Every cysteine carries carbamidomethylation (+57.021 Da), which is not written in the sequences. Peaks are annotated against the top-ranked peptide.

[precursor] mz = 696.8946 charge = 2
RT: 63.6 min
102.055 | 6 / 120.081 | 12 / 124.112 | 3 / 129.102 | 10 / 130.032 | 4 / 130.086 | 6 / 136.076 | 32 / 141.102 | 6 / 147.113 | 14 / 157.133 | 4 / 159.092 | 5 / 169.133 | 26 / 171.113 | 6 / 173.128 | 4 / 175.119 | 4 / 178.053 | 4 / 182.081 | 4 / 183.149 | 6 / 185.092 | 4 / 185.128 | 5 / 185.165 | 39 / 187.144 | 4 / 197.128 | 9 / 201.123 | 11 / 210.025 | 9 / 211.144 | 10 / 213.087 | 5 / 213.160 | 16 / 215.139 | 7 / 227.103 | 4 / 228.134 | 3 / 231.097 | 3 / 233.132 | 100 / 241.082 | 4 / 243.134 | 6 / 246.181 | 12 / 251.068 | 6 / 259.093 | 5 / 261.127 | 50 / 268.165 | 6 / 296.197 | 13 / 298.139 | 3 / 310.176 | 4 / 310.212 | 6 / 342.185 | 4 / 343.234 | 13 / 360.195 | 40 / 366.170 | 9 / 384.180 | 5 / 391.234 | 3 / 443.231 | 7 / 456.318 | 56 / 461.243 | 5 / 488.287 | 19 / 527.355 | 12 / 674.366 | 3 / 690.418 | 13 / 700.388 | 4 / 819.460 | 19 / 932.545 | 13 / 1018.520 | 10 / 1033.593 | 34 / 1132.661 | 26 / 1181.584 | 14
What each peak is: 233.132: a2; 456.318: y4; 261.127: b2; 360.195: b3; 185.165: int. IV-CO; 1033.593: y9; 136.076: imm. Y; 1132.661: y10; 819.460: y7; 213.160: int. IV; 147.113: y1; 932.545: y8; 690.418: y6; 296.197: b3-CH4SO; 527.355: y5; 246.181: y2; 201.123: int. VT; 211.144: int. PI; 129.102: y1-H2O; 197.128: b2-CH4SO; 215.139: int. TL; 443.231: b4-H2O; 183.149: int. PI-CO; 130.086: y1-NH3; 243.134: int. LE; 310.212: int. PIV; 102.055: imm. E; 461.243: b4; 187.144: int. TL-CO; 173.128: int. VT-CO; 342.185: b3-H2O
Likeliest peptide: M[Oxidation]IVTLEYAPIVK
Probability: 0.99
Monoisotopic mass: 1391.7734 Da | Matched intensity: 73% | Bond coverage: 9 of 11 | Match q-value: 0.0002 | From protein: ZP domain-containing protein (PLOB_00047135, A0ABN8PSH2) | Position in protein: 143-154 | Organism: Porites lobata | Observed mass: 1391.775 Da | Order taken from the database: M1-I2, P9-I10

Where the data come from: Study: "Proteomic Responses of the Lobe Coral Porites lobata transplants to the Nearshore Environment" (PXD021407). In terms of species, the sample is from Porites lobata. Experimental condition: material: coral fragment; extract: host S9 post-mitochondrial protein fraction, tryptic digest. The digesting enzyme was trypsin. Instrument and fragmentation method: Q Exactive, HCD.